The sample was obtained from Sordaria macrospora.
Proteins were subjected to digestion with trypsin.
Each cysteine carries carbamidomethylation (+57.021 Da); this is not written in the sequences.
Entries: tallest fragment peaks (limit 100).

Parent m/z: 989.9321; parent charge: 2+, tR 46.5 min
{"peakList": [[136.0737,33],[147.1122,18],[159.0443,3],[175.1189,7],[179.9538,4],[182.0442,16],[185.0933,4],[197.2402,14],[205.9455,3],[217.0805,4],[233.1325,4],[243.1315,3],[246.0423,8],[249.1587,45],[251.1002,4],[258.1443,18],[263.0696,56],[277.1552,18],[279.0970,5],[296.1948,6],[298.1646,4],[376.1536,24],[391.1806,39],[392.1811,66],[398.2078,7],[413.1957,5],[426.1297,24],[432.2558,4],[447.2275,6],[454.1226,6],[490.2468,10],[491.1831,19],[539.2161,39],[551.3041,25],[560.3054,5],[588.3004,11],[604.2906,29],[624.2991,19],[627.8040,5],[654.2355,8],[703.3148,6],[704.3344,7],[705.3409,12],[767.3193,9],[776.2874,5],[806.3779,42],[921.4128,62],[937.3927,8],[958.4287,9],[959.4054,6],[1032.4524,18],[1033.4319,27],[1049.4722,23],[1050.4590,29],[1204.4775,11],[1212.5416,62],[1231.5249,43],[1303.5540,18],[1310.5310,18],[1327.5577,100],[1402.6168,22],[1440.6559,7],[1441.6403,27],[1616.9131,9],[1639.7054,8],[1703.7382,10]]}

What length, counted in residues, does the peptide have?
Number of residues: 16.

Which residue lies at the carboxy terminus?
Lysine, written K.

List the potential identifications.
1) LYDM(+15.99)IDYQDTTNVDEK: 99%

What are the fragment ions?
1327.56 y11, 392.18 b3, 921.41 y8, 1212.54 y10, 263.07 DM(+15.99) internal, 249.16 a2, 806.38 y7, 539.22 b4, 391.18 y3, 136.07 Y immonium, 604.29 y5, 376.15 DM(+15.99)I internal, 426.13 YDM(+15.99) internal, 1049.47 y9, 491.18 DM(+15.99)ID internal, 277.16 b2, 147.11 y1, 1310.53 y11-NH3, 258.14 y2-H2O, 1032.45 y9-NH3, 705.34 y6, 588.30 b5-CH4SO, 490.25 y4, 767.32 b6, 1639.71 b14-CH4SO, 1440.66 y12, 279.10 YD internal, 251.10 YD-CO internal, 217.08 DT internal